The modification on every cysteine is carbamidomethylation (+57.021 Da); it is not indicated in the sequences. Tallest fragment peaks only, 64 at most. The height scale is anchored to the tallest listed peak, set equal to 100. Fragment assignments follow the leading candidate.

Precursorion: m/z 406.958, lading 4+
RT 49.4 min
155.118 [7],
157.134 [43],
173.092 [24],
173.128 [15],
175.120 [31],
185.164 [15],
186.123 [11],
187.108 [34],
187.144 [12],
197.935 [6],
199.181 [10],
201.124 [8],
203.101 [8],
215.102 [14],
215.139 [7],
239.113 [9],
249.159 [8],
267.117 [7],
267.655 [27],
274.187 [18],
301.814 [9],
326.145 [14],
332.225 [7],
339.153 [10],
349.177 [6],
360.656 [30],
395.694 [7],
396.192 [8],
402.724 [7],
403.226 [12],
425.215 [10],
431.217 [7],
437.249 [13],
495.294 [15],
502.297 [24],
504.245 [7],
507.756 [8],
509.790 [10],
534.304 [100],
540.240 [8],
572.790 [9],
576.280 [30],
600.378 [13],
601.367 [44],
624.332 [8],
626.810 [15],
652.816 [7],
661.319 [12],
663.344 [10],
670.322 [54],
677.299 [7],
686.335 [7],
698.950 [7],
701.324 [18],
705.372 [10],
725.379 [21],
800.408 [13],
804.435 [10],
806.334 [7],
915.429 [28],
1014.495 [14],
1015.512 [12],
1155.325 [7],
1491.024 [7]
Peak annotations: 175.120 y1 | 274.187 y2 | 437.249 y3 | 534.304 y4 | 267.655 y4^2 | 663.344 y5 | 800.408 y6 | 915.429 y7 | 1014.495 y8 | 507.756 y8^2 | 576.280 y9^2 | 626.810 y10^2 | 670.322 y11^2 | 173.092 b2 | 661.319 y11-H2O^2 | 326.145 internal STH | 425.215 internal STHV
Possible peptides: {"TAISTHVN(deam)HEPYVR": "99%"}
PTMs: deamidation on N8 | Elemental formula: C71H109N21O23 | Calculated mass: 1623.8005 Da | Observed mass: 1623.803 Da

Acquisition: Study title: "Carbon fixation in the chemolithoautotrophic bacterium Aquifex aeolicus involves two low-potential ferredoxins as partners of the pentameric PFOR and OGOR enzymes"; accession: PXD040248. Species of origin: Aquifex aeolicus. Conditions of this sample: strain: VF5; material: cells; medium: SME mineral medium with H2/CO2 and thiosulfate; time: late exponential phase; extract: soluble fraction. Proteolytic enzyme: trypsin. Fragment spectra were generated by HCD and measured on Q Exactive.